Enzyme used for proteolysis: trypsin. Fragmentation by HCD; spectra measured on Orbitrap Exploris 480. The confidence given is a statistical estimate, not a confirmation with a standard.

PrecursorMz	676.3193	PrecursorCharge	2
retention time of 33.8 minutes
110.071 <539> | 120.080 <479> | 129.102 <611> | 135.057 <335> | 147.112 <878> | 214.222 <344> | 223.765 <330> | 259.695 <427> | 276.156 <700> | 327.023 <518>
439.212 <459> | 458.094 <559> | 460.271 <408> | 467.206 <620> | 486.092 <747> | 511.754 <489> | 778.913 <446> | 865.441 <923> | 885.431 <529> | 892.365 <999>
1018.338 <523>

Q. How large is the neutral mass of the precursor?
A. M = (m/z − 1.00728) × 2 = 1350.624 Da.

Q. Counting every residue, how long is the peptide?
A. 11 residues long.

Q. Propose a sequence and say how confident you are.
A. [Gln->pyro-Glu]-QFAHYFDLAEK
Conf.: very strong

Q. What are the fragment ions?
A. 110.071 imm H, 120.080 imm F, 129.102 y(1)-H2O, 147.112 y(1), 276.156 y(2), 439.212 a(4), 460.271 y(4), 467.206 b(4), 511.754 y(8)++, 885.431 y(7), 892.365 b(7)